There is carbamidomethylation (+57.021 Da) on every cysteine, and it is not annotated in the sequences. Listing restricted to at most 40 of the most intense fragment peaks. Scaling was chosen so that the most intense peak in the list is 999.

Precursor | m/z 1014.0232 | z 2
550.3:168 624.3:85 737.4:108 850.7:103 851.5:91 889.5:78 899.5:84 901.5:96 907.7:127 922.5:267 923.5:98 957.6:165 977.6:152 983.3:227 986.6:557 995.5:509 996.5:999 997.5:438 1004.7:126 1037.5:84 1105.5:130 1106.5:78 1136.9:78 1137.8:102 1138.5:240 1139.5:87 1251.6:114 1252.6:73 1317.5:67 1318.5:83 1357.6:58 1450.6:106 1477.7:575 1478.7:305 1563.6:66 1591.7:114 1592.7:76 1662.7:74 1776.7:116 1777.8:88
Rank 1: IHNANPELTDGQIQAMLR(+6.02) - near certain
Calculated mass: 2026.0361 Da; Mass error: -2.1 ppm; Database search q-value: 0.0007; Source protein: Acetyl-CoA carboxylase 1 (ACACA, Q13085); Location: 2232-2249; Order not fixed by the main ion series: P6-E7, G11-Q12, Q14-R18
Explained peaks:
550.3 → b5
624.3 → y5
737.4 → y6
889.5 → b8
922.5 → y8
923.5 → y8 13C
957.6 → y17^2
1004.7 → precursor-18^2
1037.5 → y9
1105.5 → b10
1106.5 → b10 13C
1138.5 → y10
1139.5 → y10 13C
1251.6 → y11
1252.6 → y11 13C
1477.7 → y13
1478.7 → y13 13C
1591.7 → y14
1592.7 → y14 13C
1662.7 → y15
1776.7 → y16
1777.8 → y16 13C

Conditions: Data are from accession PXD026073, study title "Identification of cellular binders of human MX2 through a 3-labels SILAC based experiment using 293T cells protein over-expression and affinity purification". Sample organism: Homo sapiens. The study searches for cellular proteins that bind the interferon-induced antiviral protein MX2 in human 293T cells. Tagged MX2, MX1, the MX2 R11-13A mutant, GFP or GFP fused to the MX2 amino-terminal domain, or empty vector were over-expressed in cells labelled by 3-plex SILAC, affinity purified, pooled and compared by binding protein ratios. Experimental condition: strain: 293T; material: cell lysate; extract: streptavidin affinity purification. The digest was prepared with trypsin. Mass spectrometer used: LTQ Orbitrap Velos. Low-resolution MS/MS; allow 0.5 m/z on fragment masses.